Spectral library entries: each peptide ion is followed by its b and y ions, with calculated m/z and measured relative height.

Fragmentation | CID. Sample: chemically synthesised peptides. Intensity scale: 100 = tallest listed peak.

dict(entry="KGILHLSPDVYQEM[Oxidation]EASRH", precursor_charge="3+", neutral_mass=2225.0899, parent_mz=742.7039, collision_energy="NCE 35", data=[(299.208, 6, "b3"), (300.148, 6, "y5^2"), (312.178, 10, "y2"), (373.666, 4, "y6^2"), (399.210, 21, "y3"), (412.292, 17, "b4"), (438.187, 4, "y7^2"), (470.247, 29, "y4"), (481.277, 19, "b9^2"), (502.217, 10, "y8^2"), (530.811, 37, "b10^2"), (549.351, 23, "b5"), (583.748, 21, "y9^2"), (599.290, 29, "y5"), (612.343, 31, "b11^2"), (633.283, 38, "y10^2"), (662.435, 42, "b6"), (676.372, 48, "b12^2"), (690.796, 6, "y11^2"), (746.325, 4, "y6"), (749.467, 17, "b7"), (782.838, 62, "y13^2"), (814.411, 12, "b14^2"), (839.380, 42, "y14^2"), (846.520, 4, "b8"), (875.368, 38, "y7"), (878.932, 17, "b15^2"), (907.910, 62, "y15^2"), (914.451, 17, "b16^2"), (957.967, 2, "b17^2"), (961.547, 25, "b9"), (964.452, 23, "y16^2"), (1003.426, 21, "y8"), (1036.017, 100, "b18^2"), (1049.505, 2, "y18^2"), (1060.615, 31, "b10"), (1166.490, 10, "y9"), (1223.678, 17, "b11"), (1351.737, 4, "b12"), (1477.638, 2, "y12"), (1480.779, 2, "b13")])

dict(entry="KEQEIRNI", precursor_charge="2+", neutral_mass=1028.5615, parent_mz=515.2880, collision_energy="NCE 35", data=[(246.145, 4, "y2"), (258.145, 8, "b2"), (386.203, 12, "b3"), (386.719, 3, "y6^2"), (392.719, 14, "b6^2"), (402.246, 36, "y3"), (449.741, 59, "b7^2"), (451.241, 12, "y7^2"), (515.246, 1, "b4"), (628.330, 5, "b5"), (644.373, 28, "y5"), (772.431, 92, "y6"), (784.431, 11, "b6"), (901.474, 100, "y7")])

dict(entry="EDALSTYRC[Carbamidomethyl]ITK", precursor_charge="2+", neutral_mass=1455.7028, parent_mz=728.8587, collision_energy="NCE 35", data=[(245.077, 2, "b2"), (248.160, 5, "y2"), (316.114, 7, "b3"), (429.198, 1, "b4"), (468.725, 2, "b8^2"), (471.247, 2, "y7^2"), (514.763, 7, "y8^2"), (521.275, 3, "y4"), (571.305, 8, "y9^2"), (606.824, 100, "y10^2"), (655.806, 3, "b11^2"), (664.337, 13, "y11^2"), (677.376, 8, "y5"), (840.440, 6, "y6"), (936.442, 4, "b8"), (941.487, 13, "y7"), (1028.519, 27, "y8"), (1096.473, 4, "b9"), (1141.603, 2, "y9"), (1209.557, 19, "b10"), (1310.604, 12, "b11")])

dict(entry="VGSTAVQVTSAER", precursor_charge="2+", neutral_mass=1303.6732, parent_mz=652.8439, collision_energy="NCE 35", data=[(244.129, 2, "b3"), (304.162, 5, "y2"), (345.177, 2, "b4"), (375.199, 9, "y3"), (416.214, 21, "b5"), (445.241, 2, "y8^2"), (462.231, 41, "y4"), (480.759, 4, "y9^2"), (515.282, 18, "b6"), (531.283, 4, "y10^2"), (563.278, 59, "y5"), (574.799, 7, "y11^2"), (603.310, 2, "y12^2"), (643.341, 57, "b7"), (662.347, 39, "y6"), (742.409, 17, "b8"), (790.405, 100, "y7"), (843.457, 13, "b9"), (889.474, 79, "y8"), (930.489, 3, "b10"), (960.511, 25, "y9"), (1001.526, 2, "b11"), (1061.559, 4, "y10"), (1130.569, 6, "b12"), (1148.591, 3, "y11"), (1205.612, 2, "y12")])